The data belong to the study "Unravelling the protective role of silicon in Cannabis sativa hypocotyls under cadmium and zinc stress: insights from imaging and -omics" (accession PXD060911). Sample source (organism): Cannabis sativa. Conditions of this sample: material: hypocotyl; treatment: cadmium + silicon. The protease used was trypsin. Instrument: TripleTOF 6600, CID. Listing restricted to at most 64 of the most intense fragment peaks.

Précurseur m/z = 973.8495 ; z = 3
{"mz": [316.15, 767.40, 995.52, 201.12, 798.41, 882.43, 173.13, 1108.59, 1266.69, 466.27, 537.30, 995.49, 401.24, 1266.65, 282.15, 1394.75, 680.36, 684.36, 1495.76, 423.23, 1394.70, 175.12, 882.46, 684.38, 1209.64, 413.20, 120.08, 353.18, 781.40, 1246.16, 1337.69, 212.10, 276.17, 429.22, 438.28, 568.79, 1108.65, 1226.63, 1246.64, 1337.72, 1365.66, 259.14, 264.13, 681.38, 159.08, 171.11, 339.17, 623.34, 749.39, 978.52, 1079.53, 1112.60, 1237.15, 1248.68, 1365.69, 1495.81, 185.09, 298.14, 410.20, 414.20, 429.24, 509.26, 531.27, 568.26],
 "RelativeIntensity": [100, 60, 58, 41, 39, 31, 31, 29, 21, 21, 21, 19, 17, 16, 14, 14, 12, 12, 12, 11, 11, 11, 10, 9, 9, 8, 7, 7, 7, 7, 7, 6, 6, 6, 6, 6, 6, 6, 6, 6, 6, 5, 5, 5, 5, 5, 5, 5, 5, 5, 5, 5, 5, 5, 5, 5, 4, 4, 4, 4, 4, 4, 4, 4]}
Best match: TVDIPPSALAFNPTTGAGTIIDSGTVFTR
Certainty: 99%
Modified residues: none
Chemical formula: C130H207N33O43
Error: +8.3 ppm
Share of listed intensity explained: 67%
Bonds covered: 20 of 28
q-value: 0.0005
Neutral mass: 2918.527 Da
Residues the ladder does not order: T1-V2, S7-A8, L9-F11, P13-T14, G24-V26
Identified fragments:
ion	m/z
y1	175.12
y2	276.17
y3	423.23
y6	680.36
y7	767.40
y8	882.43
y9	995.52
y10	1108.59
y11	1209.64
y12	1266.69
y13	1337.72
y14	1394.75
y15	1495.76
y25^2	1246.16
b2	201.12
b3	316.15
b6	623.34
b8	781.40
b11	1112.60
b12	1226.63
y2-NH3	259.14
y7-H2O	749.39
y12-H2O	1248.68
y25-H2O^2	1237.15
b3-H2O	298.14
a2	173.13
internal PS	185.09
internal NP	212.10
internal PPS	282.15
internal NPTT	414.20
internal PPSAL	466.27
F immonium	120.08